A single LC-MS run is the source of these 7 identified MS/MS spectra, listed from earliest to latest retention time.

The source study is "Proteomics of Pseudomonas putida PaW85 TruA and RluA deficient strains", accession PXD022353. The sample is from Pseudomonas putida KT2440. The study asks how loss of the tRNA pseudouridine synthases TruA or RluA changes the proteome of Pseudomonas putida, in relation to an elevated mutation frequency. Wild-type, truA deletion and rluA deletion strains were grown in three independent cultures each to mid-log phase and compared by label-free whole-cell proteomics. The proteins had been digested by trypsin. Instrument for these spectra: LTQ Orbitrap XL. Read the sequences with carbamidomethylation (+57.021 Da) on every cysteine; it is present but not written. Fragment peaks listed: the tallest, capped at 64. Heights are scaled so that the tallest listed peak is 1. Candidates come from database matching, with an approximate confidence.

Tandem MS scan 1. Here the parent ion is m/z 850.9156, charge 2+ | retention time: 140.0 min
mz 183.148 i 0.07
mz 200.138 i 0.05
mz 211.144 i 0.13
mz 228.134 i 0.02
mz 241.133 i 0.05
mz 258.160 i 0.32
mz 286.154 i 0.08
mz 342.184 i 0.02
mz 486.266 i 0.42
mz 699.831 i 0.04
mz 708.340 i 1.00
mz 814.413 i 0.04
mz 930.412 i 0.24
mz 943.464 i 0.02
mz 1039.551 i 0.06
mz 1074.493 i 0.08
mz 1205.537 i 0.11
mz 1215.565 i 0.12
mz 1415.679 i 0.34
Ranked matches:
  WVPLMMEGRDPNQK - 0.90
Molecular formula: C74H117N21O21S2; Precursor neutral mass: 1699.817 Da
Peak assignments:
486.266 y4
814.413 y7
943.464 y8
1074.493 y9
1205.537 y10
1415.679 y12
708.340 y12^2
286.154 b2
1215.565 b10
699.831 y12-NH3^2
258.160 a2
183.148 int. PL-CO
211.144 int. PL
342.184 int. PLM

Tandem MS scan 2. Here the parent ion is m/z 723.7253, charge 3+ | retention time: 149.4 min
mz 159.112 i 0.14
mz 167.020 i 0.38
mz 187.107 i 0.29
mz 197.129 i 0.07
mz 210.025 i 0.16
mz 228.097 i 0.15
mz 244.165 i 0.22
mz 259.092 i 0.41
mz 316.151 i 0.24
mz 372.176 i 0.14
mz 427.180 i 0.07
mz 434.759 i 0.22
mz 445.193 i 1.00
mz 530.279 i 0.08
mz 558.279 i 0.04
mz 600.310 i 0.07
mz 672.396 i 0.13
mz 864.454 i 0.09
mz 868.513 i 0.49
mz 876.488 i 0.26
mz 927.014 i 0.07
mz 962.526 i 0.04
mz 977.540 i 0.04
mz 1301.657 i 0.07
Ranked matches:
  SSAATPVREIMSAPVVTVEPK - 0.90
Molecular formula: C94H161N25O31S; Source protein: CBS domain-containing protein (PP_0202, Q88RD0); Position in protein: 68-88; Precursor neutral mass: 2168.154 Da
Peak assignments:
244.165 y2
187.107 y3^2
672.396 y6
868.513 y8
434.759 y8^2
876.488 y16^2
927.014 y17^2
962.526 y18^2
1301.657 b13
228.097 b3-H2O

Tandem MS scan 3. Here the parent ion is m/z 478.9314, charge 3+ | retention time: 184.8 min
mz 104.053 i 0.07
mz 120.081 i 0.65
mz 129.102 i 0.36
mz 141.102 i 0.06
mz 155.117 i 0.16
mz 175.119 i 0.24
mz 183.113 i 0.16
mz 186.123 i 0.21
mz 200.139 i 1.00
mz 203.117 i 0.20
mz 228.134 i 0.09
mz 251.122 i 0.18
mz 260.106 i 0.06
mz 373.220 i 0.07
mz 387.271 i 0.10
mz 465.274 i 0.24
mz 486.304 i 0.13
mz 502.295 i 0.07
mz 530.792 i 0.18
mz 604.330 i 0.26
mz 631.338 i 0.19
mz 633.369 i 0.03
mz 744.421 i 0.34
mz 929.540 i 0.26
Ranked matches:
  NIFMGKLEDVLR - 0.99
Molecular formula: C64H107N17O18S; Source protein: NADH-quinone oxidoreductase subunit B (nuoB, Q88FH6); Position in protein: 37-48; Precursor neutral mass: 1433.772 Da
Peak assignments:
175.119 y1
387.271 y3
502.295 y4
631.338 y5
744.421 y6
929.540 y8
465.274 y8^2
530.792 y9^2
604.330 y10^2
228.134 b2
200.139 a2
186.123 int. GK
104.053 immonium M
120.081 immonium F

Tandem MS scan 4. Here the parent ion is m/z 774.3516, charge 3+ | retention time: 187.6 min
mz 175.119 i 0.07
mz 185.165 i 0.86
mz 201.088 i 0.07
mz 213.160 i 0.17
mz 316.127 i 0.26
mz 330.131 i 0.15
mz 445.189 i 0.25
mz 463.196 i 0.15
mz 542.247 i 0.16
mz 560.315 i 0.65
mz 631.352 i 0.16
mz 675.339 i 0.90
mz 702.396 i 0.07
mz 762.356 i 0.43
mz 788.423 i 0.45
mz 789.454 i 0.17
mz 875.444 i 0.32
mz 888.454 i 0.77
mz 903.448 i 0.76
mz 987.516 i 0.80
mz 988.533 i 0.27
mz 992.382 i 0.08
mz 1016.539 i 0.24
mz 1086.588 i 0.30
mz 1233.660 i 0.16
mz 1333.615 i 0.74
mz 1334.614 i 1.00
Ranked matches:
  EAELGDDFDPSELDLDSAVQR - 0.90
Molecular formula: C97H149N25O41; Source protein: Phosphoribosylformylglycinamidine synthase (purL, Q88P16); Position in protein: 617-637; Precursor neutral mass: 2320.033 Da
Peak assignments:
175.119 y1
560.315 y5
675.339 y6
788.423 y7
903.448 y8
1016.539 y9
201.088 b2
330.131 b3
992.382 b9
542.247 int. PSELD
Looks chimeric with: EWFVVDAAGQTLGR, charge 2, m/z 774.89; its peaks: b2 316.127, b3 463.196, y6 631.352, y9 888.454, y10 987.516, y11 1086.588, y12 1233.660

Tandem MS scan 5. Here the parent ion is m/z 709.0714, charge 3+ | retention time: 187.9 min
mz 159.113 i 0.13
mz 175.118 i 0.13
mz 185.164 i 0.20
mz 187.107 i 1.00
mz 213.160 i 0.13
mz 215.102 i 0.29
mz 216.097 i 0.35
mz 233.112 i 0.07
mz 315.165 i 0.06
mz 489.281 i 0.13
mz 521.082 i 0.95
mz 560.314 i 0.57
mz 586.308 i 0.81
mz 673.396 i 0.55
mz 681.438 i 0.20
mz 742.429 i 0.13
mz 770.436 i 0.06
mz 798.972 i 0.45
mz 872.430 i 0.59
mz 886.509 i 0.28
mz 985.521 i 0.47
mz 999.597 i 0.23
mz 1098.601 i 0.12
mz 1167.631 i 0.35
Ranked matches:
  DVSQVLLNEKINVLAVNTR - 0.99
Molecular formula: C92H161N27O30; Source protein: GTP pyrophosphokinase (relA, Q88MB8); Position in protein: 684-702; Precursor neutral mass: 2124.192 Da
Peak assignments:
175.118 y1
489.281 y4
560.314 y5
673.396 y6
886.509 y8
999.597 y9
742.429 y13^2
798.972 y14^2
215.102 b2
187.107 a2
185.164 int. VL-CO
213.160 int. VL
216.097 int. SQ
315.165 int. VSQ

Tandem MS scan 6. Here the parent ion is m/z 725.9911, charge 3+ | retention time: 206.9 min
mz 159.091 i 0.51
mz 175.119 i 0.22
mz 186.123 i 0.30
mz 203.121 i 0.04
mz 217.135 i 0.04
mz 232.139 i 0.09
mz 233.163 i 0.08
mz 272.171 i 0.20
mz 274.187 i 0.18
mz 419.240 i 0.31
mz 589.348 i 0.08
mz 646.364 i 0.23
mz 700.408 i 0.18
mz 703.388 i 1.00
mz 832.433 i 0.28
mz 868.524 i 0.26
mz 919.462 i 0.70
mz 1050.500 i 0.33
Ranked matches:
  SAWSDYDTSIMSEGGGIFPR - 0.90
Molecular formula: C95H138N24O33S; Source protein: NAD-specific glutamate dehydrogenase (gdhB, Q88L55); Position in protein: 1040-1059; Precursor neutral mass: 2174.951 Da
Peak assignments:
175.119 y1
272.171 y2
419.240 y3
589.348 y5
646.364 y6
703.388 y7
832.433 y8
919.462 y9
1050.500 y10
159.091 immonium W

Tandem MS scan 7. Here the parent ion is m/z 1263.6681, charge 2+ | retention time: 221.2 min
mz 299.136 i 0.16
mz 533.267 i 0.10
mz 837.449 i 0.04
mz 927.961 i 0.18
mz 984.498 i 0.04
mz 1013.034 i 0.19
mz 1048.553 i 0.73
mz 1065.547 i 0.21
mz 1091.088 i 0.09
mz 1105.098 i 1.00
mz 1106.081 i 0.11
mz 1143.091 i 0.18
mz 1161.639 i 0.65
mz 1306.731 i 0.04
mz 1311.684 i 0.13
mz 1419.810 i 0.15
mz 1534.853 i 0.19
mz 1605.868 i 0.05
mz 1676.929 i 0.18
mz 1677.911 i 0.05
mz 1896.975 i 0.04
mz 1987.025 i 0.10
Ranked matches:
  LKPSNPAELDKLLDAAGYQALIGE - 0.90
Molecular formula: C113H184N28O37; Source protein: Glycine cleavage system H protein 2 (gcvH2, Q88CI8); Position in protein: 104-127; Precursor neutral mass: 2525.322 Da
Peak assignments:
1987.025 y19
1143.091 y22^2
837.449 b8
1065.547 b10
1306.731 b12
1419.810 b13
1534.853 b14
1605.868 b15
1676.929 b16
1896.975 b18
1013.034 b19^2
1048.553 b20^2
1105.098 b21^2
1161.639 b22^2
299.136 int. PSN